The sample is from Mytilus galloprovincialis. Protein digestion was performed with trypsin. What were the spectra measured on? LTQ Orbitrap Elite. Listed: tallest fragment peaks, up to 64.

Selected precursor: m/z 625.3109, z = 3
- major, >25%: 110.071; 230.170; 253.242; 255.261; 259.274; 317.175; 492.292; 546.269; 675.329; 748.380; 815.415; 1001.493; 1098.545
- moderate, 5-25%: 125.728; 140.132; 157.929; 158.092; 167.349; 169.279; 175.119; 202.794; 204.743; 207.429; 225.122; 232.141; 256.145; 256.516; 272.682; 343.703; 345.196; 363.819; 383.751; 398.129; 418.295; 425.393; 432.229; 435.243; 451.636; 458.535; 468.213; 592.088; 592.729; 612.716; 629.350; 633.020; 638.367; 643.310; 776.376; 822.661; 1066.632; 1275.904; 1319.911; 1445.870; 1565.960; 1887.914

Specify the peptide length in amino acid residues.
14 residues long.

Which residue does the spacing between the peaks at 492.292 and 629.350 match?
That is a gap of 137.058, so it matches histidine (H) (residue mass 137.059).

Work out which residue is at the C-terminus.
R, arginine.

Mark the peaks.
110.071,imm. H
158.092,y1-NH3
175.119,y1
230.170,tag ion
345.196,b1
432.229,b2
492.292,y4
629.350,y5
675.329,b4
748.380,a5
776.376,b5
815.415,y7
1001.493,y8
1098.545,y9

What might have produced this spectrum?
  [TMT6plex]-N[Deamidated]SWGTPWGEHGFLR: 99%

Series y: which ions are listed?
y1, y4, y5, y7, y8 and y9.

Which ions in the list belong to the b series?
b1, b2, b4 and b5.

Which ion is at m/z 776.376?
That's b5 at m/z 776.376, in other words the first 5 residues (NSWGT), charge 1+.